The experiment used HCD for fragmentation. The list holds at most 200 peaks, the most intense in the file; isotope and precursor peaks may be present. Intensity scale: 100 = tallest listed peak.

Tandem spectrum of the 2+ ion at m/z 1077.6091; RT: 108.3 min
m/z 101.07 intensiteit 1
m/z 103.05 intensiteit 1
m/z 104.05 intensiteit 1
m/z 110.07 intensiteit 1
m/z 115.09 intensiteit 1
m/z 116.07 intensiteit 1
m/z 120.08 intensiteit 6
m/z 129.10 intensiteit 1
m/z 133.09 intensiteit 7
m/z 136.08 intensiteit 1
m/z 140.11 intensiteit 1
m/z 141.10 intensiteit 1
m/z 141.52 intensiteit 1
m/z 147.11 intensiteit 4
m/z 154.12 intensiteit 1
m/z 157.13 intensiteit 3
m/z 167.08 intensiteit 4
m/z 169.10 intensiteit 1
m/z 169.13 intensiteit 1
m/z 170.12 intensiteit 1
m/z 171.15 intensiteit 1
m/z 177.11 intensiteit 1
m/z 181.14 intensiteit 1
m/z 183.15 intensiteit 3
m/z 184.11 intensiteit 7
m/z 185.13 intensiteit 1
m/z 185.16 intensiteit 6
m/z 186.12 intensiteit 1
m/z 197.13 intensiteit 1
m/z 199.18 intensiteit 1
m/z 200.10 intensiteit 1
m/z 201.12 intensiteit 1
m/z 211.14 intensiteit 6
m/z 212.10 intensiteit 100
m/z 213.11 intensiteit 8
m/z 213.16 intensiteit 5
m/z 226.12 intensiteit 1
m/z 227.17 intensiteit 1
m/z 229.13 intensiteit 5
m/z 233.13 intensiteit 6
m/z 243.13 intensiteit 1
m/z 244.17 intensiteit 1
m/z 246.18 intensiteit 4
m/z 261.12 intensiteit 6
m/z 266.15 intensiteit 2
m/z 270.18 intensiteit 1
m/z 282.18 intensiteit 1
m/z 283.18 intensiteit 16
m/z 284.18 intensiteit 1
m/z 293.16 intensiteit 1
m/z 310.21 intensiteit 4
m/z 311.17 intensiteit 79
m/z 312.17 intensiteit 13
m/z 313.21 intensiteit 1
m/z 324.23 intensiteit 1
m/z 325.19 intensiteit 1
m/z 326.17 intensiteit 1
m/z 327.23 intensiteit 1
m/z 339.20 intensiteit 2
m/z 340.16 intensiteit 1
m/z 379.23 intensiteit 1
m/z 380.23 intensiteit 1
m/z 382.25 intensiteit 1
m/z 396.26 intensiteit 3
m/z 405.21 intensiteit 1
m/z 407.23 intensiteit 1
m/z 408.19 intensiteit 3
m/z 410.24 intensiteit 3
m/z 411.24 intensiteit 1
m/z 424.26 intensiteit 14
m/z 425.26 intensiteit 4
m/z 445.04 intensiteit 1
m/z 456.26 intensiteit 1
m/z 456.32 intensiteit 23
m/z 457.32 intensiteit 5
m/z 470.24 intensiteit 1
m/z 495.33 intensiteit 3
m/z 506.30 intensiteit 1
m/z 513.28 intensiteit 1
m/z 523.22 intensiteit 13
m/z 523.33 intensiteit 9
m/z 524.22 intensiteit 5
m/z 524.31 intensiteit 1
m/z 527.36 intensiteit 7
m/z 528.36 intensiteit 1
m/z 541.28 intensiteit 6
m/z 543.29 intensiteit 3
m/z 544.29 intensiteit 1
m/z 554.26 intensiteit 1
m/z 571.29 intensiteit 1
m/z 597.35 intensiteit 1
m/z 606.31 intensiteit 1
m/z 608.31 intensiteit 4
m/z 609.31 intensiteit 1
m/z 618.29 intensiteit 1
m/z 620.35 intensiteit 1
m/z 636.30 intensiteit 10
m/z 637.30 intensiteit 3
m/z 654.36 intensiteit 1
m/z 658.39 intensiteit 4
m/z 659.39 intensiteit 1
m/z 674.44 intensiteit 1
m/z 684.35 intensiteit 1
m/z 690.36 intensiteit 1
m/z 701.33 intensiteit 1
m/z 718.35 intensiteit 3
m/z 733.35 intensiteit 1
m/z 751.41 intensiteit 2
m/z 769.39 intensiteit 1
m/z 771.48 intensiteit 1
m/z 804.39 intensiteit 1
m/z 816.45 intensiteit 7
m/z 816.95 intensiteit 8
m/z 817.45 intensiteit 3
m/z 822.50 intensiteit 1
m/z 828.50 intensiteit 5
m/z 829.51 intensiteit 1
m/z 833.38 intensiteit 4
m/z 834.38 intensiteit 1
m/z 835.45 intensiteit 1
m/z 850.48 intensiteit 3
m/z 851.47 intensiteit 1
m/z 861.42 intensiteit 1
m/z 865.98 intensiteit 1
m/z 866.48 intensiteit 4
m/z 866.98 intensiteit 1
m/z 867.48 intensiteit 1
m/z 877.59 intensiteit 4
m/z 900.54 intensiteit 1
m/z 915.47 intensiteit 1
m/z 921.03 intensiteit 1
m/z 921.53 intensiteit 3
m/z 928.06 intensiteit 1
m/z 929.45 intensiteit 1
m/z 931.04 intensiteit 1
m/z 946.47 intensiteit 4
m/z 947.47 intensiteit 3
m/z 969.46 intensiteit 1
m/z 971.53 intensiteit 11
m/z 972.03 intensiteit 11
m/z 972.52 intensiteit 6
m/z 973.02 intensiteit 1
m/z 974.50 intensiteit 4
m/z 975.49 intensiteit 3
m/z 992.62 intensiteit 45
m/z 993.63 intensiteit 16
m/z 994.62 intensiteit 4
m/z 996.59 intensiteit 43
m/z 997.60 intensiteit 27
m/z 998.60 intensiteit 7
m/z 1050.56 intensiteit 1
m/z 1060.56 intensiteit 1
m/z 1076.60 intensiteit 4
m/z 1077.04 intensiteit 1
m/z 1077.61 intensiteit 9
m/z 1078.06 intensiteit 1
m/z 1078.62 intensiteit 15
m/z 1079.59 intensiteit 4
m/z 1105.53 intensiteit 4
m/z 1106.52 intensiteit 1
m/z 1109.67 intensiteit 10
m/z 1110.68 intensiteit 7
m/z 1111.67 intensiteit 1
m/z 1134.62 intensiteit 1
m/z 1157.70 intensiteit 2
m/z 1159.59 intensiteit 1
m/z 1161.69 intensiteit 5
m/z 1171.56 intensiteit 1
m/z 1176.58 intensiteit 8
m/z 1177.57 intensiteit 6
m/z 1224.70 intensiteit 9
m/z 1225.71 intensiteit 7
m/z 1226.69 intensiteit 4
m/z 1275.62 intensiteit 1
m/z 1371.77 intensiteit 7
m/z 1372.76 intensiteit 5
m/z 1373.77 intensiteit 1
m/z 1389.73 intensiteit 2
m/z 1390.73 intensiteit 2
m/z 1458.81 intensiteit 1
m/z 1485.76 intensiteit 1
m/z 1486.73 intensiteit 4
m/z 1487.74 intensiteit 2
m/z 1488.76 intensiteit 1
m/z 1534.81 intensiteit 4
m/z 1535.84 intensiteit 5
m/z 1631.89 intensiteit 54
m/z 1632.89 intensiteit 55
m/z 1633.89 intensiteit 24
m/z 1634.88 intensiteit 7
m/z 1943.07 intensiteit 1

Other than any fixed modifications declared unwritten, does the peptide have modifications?
Modifications to report: none.

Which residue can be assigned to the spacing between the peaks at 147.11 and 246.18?
The residue mass of valine (V) is 99.07, which matches the gap of 99.07.

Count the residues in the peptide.
The peptide is 20 residues long.

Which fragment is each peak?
{"147.11": "y1+ +K", "246.18": "y2+ +V", "456.32": "y4+ +PL", "527.36": "y5+ +A", "658.39": "y6+ +M", "771.48": "y7+ +L", "828.50": "y8+ +G", "996.59": "y10+ +PA", "1109.67": "y11+ +L", "1224.70": "y12+ +D", "1371.77": "y13+ +F", "1631.89": "y15+ +PY", "816.45": "y15++", "865.98": "y16++ +V", "971.53": "y18++ +PN", "213.16": "b2+ +LV", "310.21": "b3+ +P", "424.26": "b4+ +N", "523.33": "b5+ +V", "129.10": "y1-H2O+", "407.23": "b4-NH3+", "506.30": "b5-NH3+", "185.16": "a2+", "396.26": "a4+", "495.33": "a5+", "1077.61": "parent++", "226.12": "int. PAG", "282.18": "int. LPA", "311.17": "int. VPN", "326.17": "int. DLP", "339.20": "int. LPAG", "408.19": "int. PYF", "410.24": "int. VPNV", "470.24": "int. PAGLM", "523.22": "int. PYFD", "541.28": "int. PAGLMA", "571.29": "int. PNVPY", "636.30": "int. PYFDL", "104.05": "immonium M", "120.08": "immonium F", "136.08": "immonium Y", "312.17": "int. VPN iso1", "411.24": "int. VPNV iso1", "425.26": "b4+ iso1", "457.32": "y4+ iso1", "524.22": "int. PYFD iso1", "528.36": "y5+ iso1", "637.30": "int. PYFDL iso1", "659.39": "y6+ iso1", "816.95": "y15++ iso1", "817.45": "y15++ iso2", "829.51": "y8+ iso1", "972.03": "y18++ iso1", "997.60": "y10+ iso1", "998.60": "y10+ iso2", "1110.68": "y11+ iso1", "1111.67": "y11+ iso2", "1225.71": "y12+ iso1", "1372.76": "y13+ iso1", "1373.77": "y13+ iso2", "1632.89": "y15+ iso1", "1633.89": "y15+ iso2", "1634.88": "y15+ iso3"}

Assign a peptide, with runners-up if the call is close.
LVPNVPYFDLPAGLMAPLVK
Conf.: 99%
Could also be: none found